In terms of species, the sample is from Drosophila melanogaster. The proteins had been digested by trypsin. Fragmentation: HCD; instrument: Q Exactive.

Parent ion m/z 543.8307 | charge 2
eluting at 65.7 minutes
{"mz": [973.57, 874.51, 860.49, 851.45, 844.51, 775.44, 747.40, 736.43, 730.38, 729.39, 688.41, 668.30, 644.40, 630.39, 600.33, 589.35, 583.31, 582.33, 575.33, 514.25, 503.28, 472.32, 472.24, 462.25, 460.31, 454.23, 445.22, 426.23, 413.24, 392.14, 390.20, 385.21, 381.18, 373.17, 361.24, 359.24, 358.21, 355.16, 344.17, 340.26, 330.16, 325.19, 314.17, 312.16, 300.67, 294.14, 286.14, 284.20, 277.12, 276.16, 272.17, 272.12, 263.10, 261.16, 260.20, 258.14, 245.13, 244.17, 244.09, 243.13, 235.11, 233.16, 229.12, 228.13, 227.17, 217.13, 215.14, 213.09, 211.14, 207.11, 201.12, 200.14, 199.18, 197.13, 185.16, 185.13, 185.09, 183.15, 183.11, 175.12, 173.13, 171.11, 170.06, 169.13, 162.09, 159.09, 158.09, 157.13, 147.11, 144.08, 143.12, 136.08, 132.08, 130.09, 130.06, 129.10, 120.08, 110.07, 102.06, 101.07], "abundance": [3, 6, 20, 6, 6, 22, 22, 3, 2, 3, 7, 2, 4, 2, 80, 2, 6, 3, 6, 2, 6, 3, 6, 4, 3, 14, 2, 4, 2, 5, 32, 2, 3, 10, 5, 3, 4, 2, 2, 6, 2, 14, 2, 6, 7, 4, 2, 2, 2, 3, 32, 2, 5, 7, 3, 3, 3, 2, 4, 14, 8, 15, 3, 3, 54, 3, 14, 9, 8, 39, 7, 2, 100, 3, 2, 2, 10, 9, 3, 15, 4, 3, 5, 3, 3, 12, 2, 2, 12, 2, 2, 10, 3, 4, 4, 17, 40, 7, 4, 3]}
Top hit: LILFPINEK [confident, 99%]
PTMs: none
Calculated mass: 1085.6485 Da
Matched intensity: 58%
Backbone bonds with an ion: 8 of 8
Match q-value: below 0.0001
Stretches of unproven order: none
Fragment annotation:
a2 199.18
y5 600.33
b2 227.17
imm F 120.08
y3 390.20
y6 747.40
y7 860.49
y1-H2O 129.10
LF-CO internal 233.16
PIN internal 325.19
PINE internal 454.23
y1 147.11
y3-NH3 373.17
PI-CO internal 183.15
PI internal 211.14
y5++ 300.67
LF internal 261.16
y5-NH3 583.31
y4 503.28
b3 340.26
NE internal 244.09
imm E 102.06
y1-NH3 130.09
LFP internal 358.21
IN internal 228.13
FP-CO internal 217.13
y2 276.16
FP internal 245.13
y5-H2O 582.33
y8 973.57
y2-H2O 258.14
y6-H2O 729.39
y6-NH3 730.38
IN-CO internal 200.14